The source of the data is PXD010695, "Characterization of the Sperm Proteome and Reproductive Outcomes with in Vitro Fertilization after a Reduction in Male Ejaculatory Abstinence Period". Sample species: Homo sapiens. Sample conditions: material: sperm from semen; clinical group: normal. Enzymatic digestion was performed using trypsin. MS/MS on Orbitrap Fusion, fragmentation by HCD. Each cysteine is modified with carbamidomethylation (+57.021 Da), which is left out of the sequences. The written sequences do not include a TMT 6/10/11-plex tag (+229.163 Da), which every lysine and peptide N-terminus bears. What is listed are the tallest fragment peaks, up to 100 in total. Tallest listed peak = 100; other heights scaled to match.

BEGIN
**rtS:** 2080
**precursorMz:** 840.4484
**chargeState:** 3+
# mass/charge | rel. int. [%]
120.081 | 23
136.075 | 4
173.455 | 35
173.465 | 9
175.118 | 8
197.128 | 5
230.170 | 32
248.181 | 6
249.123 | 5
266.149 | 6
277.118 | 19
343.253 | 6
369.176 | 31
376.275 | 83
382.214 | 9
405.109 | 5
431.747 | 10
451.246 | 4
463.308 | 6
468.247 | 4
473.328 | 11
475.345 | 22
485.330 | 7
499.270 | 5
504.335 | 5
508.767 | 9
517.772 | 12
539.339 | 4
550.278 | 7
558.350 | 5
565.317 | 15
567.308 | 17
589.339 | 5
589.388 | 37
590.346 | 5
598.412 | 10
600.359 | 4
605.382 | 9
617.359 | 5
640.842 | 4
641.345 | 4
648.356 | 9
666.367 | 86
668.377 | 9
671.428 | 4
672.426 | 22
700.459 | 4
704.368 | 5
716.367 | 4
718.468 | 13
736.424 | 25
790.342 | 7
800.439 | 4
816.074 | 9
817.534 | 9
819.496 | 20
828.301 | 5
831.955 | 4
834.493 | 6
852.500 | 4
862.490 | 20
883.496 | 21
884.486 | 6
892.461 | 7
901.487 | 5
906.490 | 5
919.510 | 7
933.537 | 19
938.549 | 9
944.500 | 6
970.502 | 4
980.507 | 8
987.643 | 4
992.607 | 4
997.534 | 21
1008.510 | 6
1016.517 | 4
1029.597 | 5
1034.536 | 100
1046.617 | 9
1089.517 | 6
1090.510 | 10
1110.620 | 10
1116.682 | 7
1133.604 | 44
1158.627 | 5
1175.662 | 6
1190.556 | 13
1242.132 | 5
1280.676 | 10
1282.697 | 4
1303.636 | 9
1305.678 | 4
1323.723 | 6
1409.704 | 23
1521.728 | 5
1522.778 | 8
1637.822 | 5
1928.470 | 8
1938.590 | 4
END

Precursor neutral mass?
2518.323 Da, where the mass equals 3 times (m/z − 1.00728).

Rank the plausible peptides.
1) TSFTPVGDVFELNFM[+15.9949]NVK (0.99)

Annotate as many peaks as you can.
{"120.081": "F immonium", "197.128": "int PV", "230.170": "cleaved tag", "249.123": "int FT", "277.118": "int FE", "369.176": "int PVGD", "376.275": "y1", "468.247": "int PVGDV", "475.345": "y2", "499.270": "y6²⁺", "565.317": "b3", "589.388": "y3", "648.356": "b4-H2O", "666.367": "b4", "672.426": "y4-CH4SO", "736.424": "y4", "819.496": "y5-CH4SO", "834.493": "a6", "862.490": "b6", "883.496": "y5", "919.510": "b7", "933.537": "y6-CH4SO", "980.507": "y6-NH3", "997.534": "y6", "1016.517": "b8-H2O", "1034.536": "b8", "1046.617": "y7-CH4SO", "1110.620": "y7", "1133.604": "b9", "1175.662": "y8-CH4SO", "1280.676": "b10", "1409.704": "b11"}
Likely also present: LGGTIDDCELVEGLVLTQK (3+), giving y2 504.335, y3 605.382, b5 671.428, y4 718.468, y5 817.534, b7 901.487, y7 987.643, y8 1116.682, b9 1190.556, b10 1303.636